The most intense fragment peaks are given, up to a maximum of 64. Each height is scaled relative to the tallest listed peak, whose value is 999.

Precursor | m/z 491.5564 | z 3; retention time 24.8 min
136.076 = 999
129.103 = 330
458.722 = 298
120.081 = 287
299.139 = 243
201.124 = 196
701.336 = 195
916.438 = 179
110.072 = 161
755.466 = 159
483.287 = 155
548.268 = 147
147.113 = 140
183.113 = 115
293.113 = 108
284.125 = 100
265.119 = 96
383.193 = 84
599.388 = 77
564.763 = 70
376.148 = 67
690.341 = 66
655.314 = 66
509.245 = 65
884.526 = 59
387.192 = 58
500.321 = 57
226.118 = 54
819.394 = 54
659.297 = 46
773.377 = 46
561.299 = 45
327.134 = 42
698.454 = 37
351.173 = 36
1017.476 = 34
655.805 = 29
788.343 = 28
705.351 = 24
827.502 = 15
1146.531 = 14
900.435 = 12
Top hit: YYETPEEEREK
Confidence in the match: 0.99
Mods: none
Monoisotopic mass: 1471.6467 Da
Error: +0.5 ppm
Explained intensity: 54%
Cleavages seen: 6 of 10
Source protein: Lysine-specific demethylase 2A (Kdm2a, P59997)
Residues: 129-139
Matched peaks:
147.11,y1+
561.30,y4+
690.34,y5+
916.44,y7+
458.72,y7++
1017.48,y8+
509.25,y8++
1146.53,y9+
327.13,b2+
129.10,y1-H2O+
564.76,y9-H2O++
299.14,a2+
265.12,int(YE-CO)
293.11,int(YE)
136.08,imm Y

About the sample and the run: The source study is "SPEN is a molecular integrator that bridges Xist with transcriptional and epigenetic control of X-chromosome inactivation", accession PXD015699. The sample was obtained from Mus musculus. Digested with trypsin. Acquisition details: instrument Q Exactive HF-X, fragmentation HCD.